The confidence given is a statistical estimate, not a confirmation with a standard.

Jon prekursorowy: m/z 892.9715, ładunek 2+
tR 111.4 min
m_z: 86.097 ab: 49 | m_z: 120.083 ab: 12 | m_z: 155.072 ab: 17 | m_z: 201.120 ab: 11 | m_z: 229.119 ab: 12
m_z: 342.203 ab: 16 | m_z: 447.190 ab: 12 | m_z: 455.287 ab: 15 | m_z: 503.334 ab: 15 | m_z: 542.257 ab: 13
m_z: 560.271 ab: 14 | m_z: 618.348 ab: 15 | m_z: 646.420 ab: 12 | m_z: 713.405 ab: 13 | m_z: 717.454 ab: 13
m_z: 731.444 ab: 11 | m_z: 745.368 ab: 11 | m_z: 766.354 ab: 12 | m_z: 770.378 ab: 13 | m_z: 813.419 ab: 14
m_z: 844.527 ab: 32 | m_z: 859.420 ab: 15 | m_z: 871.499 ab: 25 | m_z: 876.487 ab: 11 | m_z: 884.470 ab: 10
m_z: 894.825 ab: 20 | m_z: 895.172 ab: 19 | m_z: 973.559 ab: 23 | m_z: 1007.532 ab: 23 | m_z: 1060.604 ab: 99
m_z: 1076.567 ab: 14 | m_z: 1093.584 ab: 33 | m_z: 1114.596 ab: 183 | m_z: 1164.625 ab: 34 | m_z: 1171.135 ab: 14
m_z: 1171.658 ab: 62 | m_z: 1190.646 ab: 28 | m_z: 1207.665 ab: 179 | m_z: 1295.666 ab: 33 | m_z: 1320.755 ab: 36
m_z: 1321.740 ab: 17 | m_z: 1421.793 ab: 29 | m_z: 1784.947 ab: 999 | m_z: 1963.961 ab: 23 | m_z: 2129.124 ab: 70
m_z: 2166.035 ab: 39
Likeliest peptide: ESFTLFSELLDSIKR, probability 99%
Formula: C81H129N19O26 | Precursor mass error: -4.0 ppm | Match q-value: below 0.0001 | Protein: Protein translocase subunit SecA (secA, Q3K7T9) | Location: 806-820 | Measured neutral mass: 1783.928 Da | Stretches of unproven order: E1-F3, S12-R15
Interpreted peaks:
m_z: 86.097 ab: 49 annotation: L/I immonium | m_z: 120.083 ab: 12 annotation: F immonium | m_z: 155.072 ab: 17 annotation: ? | m_z: 201.120 ab: 11 annotation: ? | m_z: 229.119 ab: 12 annotation: ?
m_z: 342.203 ab: 16 annotation: internal-LLD | m_z: 447.190 ab: 12 annotation: b4-H2O | m_z: 455.287 ab: 15 annotation: ? | m_z: 503.334 ab: 15 annotation: y4 | m_z: 542.257 ab: 13 annotation: ?
m_z: 560.271 ab: 14 annotation: b5-H2O | m_z: 618.348 ab: 15 annotation: y5 | m_z: 646.420 ab: 12 annotation: ? | m_z: 713.405 ab: 13 annotation: ? | m_z: 717.454 ab: 13 annotation: ?
m_z: 731.444 ab: 11 annotation: y6 | m_z: 745.368 ab: 11 annotation: ? | m_z: 766.354 ab: 12 annotation: ? | m_z: 770.378 ab: 13 annotation: ? | m_z: 813.419 ab: 14 annotation: ?
m_z: 844.527 ab: 32 annotation: y7 | m_z: 859.420 ab: 15 annotation: ? | m_z: 871.499 ab: 25 annotation: ? | m_z: 876.487 ab: 11 annotation: ? | m_z: 884.470 ab: 10 annotation: precursor-NH3^2
m_z: 894.825 ab: 20 annotation: ? | m_z: 895.172 ab: 19 annotation: ? | m_z: 973.559 ab: 23 annotation: y8 | m_z: 1007.532 ab: 23 annotation: ? | m_z: 1060.604 ab: 99 annotation: y9
m_z: 1076.567 ab: 14 annotation: ? | m_z: 1093.584 ab: 33 annotation: ? | m_z: 1114.596 ab: 183 annotation: ? | m_z: 1164.625 ab: 34 annotation: ? | m_z: 1171.135 ab: 14 annotation: ?
m_z: 1171.658 ab: 62 annotation: ? | m_z: 1190.646 ab: 28 annotation: y10-NH3 | m_z: 1207.665 ab: 179 annotation: y10 | m_z: 1295.666 ab: 33 annotation: ? | m_z: 1320.755 ab: 36 annotation: y11
m_z: 1321.740 ab: 17 annotation: ? | m_z: 1421.793 ab: 29 annotation: y12 | m_z: 1784.947 ab: 999 annotation: precursor | m_z: 1963.961 ab: 23 annotation: ? | m_z: 2129.124 ab: 70 annotation: ?
m_z: 2166.035 ab: 39 annotation: ?

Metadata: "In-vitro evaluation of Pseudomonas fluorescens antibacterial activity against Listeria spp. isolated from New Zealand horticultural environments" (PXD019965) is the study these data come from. Sample from Pseudomonas fluorescens. Proteolysis: trypsin. The peptides were measured on TripleTOF 6600.